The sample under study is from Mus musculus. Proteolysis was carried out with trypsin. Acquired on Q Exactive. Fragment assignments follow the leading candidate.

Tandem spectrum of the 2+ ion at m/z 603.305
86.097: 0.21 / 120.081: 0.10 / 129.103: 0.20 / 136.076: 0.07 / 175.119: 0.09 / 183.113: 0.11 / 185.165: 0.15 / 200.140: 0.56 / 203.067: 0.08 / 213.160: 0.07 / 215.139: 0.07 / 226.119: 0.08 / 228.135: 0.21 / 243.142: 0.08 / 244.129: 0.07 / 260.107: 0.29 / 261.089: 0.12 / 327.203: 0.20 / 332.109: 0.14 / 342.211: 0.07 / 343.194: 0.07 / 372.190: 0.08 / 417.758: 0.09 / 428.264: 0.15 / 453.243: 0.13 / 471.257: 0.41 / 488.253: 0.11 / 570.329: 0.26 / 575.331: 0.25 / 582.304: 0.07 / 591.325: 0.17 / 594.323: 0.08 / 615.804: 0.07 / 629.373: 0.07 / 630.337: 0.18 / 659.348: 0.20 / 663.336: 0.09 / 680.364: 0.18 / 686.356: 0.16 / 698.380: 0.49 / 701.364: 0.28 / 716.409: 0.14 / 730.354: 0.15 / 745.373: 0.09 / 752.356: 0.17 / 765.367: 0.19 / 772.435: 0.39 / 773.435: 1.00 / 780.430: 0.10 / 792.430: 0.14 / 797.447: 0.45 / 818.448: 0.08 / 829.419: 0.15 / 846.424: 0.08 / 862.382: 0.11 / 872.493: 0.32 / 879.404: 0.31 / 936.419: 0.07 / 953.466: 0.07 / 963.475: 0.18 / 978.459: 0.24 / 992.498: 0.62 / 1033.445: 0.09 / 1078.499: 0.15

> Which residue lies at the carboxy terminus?
Methionine, M.

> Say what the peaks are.
765.37 (y6) | 879.40 (y7 +N) | 978.46 (y8 +V) | 228.14 (b2 +NL) | 327.20 (b3 +V) | 698.38 (b6 +NKE) | 797.45 (b7 +V) | 260.11 (y2-18) | 261.09 (y2-17) | 862.38 (y7-17) | 680.36 (b6-18) | 780.43 (b7-17) | 200.14 (a2) | 342.21 (internal VNK) | 471.26 (internal VNKE) | 488.25 (internal KEVM) | 86.10 (Imm-L/I)

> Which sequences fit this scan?
NLVNKEVMQM
Confidence: firm, 99%